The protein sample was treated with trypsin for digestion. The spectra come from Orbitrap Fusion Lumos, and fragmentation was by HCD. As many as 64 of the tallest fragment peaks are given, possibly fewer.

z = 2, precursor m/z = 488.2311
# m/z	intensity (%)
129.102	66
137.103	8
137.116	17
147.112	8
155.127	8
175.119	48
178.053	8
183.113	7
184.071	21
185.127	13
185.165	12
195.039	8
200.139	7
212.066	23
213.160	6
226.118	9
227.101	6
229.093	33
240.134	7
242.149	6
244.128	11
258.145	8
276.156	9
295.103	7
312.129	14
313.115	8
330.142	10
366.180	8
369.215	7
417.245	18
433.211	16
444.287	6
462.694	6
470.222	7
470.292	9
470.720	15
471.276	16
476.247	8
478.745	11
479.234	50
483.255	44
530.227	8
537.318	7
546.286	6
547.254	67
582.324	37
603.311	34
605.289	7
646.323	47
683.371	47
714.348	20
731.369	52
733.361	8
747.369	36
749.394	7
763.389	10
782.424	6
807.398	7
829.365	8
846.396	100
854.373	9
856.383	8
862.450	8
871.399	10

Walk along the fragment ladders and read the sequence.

Precursor neutral mass is 974.448 Da (m/z 488.2311, charge state 2+).

y ions read from the C-terminal end; the starting point is water plus a proton (19.018):
y1 185.127: +166.109 = R(+10.01)
y3 433.211: +248.084 = a gap, perhaps M(+15.99) + T
y4 547.254: +114.043 = N
y5 646.323: +99.069 = V
y6 747.369: +101.046 = T
Subtract the last y ion from the whole peptide (MH+): 228.09 = a gap, perhaps M + P, or N + N

b series, read from the N-terminus, starting from a proton (1.007):
b2 229.093: +228.086 = a gap, perhaps M + P, or N + N
b3 330.142: +101.049 = T

Sequence with mass gaps: [228.086 Da]TVN[248.084 Da]R[Label:13C(6)15N(4)].

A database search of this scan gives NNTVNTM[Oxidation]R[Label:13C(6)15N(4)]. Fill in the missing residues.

Gap 228.086 -> NN (228.086)
Gap 248.084 -> TM[Oxidation] (248.083)
Calculated mass 974.448 Da; observed 974.448 Da.

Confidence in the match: high, 99%
Annotated peaks: y1 at 185.13, b2-NH3 at 212.07, b2 at 229.09, b3-H2O at 312.13, b3-NH3 at 313.12, b3 at 330.14, y3-CH4SO at 369.22, y3 at 433.21, y4-CH4SO at 483.26, y4-NH3 at 530.23, y4 at 547.25, y5-CH4SO at 582.32, y5 at 646.32, y6-CH4SO at 683.37, y6 at 747.37